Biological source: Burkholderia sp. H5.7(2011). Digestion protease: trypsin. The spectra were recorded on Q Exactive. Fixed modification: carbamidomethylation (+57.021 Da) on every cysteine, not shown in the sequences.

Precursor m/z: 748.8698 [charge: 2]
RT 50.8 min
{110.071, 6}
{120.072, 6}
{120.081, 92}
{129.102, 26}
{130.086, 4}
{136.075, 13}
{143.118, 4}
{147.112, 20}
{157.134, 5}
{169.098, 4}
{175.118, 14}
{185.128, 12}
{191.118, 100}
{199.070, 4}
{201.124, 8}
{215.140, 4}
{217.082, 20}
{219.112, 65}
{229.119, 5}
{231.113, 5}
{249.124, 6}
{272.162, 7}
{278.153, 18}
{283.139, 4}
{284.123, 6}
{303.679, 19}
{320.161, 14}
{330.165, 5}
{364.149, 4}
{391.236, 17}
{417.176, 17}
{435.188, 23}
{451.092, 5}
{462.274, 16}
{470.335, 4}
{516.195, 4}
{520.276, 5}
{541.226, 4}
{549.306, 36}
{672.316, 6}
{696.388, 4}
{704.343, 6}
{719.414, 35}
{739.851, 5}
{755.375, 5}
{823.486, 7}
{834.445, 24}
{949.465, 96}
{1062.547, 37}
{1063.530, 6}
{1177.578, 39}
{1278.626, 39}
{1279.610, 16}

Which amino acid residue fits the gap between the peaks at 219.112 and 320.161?
Gap of 101.049 observed, consistent with residue mass 101.048 for threonine (T).

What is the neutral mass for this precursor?
Subtract 1.00728 from the m/z and multiply the result by 2: 1495.725 Da.

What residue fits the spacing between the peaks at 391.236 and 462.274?
Difference 71.038, in line with alanine (A) (residue mass 71.037).

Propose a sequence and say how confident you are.
AFTDIDDGISALMK 99%

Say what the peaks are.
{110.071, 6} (unassigned)
{120.072, 6} (unassigned)
{120.081, 92} (immonium F)
{129.102, 26} (y1-H2O)
{130.086, 4} (y1-NH3)
{136.075, 13} (unassigned)
{143.118, 4} (unassigned)
{147.112, 20} (y1)
{157.134, 5} (internal-AL-CO)
{169.098, 4} (unassigned)
{175.118, 14} (unassigned)
{185.128, 12} (internal-AL)
{191.118, 100} (a2)
{199.070, 4} (internal-TD-H2O)
{201.124, 8} (internal-IS)
{215.140, 4} (unassigned)
{217.082, 20} (internal-TD)
{219.112, 65} (b2)
{229.119, 5} (internal-DI)
{231.113, 5} (internal-FT-H2O)
{249.124, 6} (internal-FT)
{272.162, 7} (internal-ISA)
{278.153, 18} (y2)
{283.139, 4} (unassigned)
{284.123, 6} (unassigned)
{303.679, 19} (unassigned)
{320.161, 14} (b3)
{330.165, 5} (internal-TDI)
{364.149, 4} (internal-FTD)
{391.236, 17} (y3)
{417.176, 17} (b4-H2O)
{435.188, 23} (b4)
{451.092, 5} (unassigned)
{462.274, 16} (y4)
{470.335, 4} (unassigned)
{516.195, 4} (unassigned)
{520.276, 5} (unassigned)
{541.226, 4} (unassigned)
{549.306, 36} (y5)
{672.316, 6} (unassigned)
{696.388, 4} (unassigned)
{704.343, 6} (y13-H2O++)
{719.414, 35} (y7)
{739.851, 5} (unassigned)
{755.375, 5} (unassigned)
{823.486, 7} (unassigned)
{834.445, 24} (y8)
{949.465, 96} (y9)
{1062.547, 37} (y10)
{1063.530, 6} (unassigned)
{1177.578, 39} (y11)
{1278.626, 39} (y12)
{1279.610, 16} (unassigned)

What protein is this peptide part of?
NAD-dependent epimerase/dehydratase domain-containing protein (WK57_09210, A0AA40RDF5, Burkholderia ubonensis), residues 223 to 236; number of other genes with the same peptide: 7.

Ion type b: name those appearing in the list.
b2, b3 and b4.